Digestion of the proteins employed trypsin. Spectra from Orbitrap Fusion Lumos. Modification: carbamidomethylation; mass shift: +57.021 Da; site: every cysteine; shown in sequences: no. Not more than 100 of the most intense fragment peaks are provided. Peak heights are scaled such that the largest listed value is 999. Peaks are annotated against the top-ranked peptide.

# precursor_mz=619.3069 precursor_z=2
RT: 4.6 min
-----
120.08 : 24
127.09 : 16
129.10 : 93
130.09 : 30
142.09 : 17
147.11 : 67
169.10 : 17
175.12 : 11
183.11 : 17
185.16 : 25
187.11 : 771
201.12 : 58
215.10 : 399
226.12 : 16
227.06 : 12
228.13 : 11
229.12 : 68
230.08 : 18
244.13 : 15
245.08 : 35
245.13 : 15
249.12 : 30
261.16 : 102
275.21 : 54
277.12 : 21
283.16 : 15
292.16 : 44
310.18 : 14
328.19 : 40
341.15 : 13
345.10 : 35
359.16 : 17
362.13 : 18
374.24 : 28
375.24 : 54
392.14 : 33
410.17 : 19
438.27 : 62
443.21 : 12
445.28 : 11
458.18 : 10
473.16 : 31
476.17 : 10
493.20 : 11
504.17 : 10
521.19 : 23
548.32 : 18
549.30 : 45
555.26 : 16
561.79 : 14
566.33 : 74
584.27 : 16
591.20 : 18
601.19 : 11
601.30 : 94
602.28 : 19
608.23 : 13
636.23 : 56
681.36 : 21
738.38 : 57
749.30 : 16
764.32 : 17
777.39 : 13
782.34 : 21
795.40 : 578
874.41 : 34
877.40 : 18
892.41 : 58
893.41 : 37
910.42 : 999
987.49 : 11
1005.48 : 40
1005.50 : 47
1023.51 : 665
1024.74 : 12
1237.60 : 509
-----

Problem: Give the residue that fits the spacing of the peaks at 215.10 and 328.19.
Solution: The residue matching the gap of 113.09 is leucine or isoleucine (L/I), residue mass 113.08.

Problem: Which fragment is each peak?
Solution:
y1-H2O 129.10
y1-NH3 130.09
y1 147.11
a2 187.11
int(ID-CO) 201.12
b2 215.10
int(ID) 229.12
int(DGG) 230.08
y2 275.21
int(YK) 292.16
b3-H2O 310.18
b3 328.19
int(DGGD) 345.10
y3 438.27
b4 443.21
y4-H2O 548.32
y4-NH3 549.30
y10 2+ 561.79
y4 566.33
y5 681.36
y6 738.38
y7-H2O 777.39
y7 795.40
y8-H2O 892.41
y8-NH3 893.41
y8 910.42
y9-H2O 1005.50
y9 1023.51
p 1237.60

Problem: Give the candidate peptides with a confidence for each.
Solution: DVIDGGDQYKK (prob. 99%)

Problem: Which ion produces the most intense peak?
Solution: What appears at m/z 910.42 is y8, namely the last 8 residues (DGGDQYKK), charge 1+.

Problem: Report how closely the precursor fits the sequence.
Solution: Theoretical m/z 619.3066; mass error +0.5 ppm.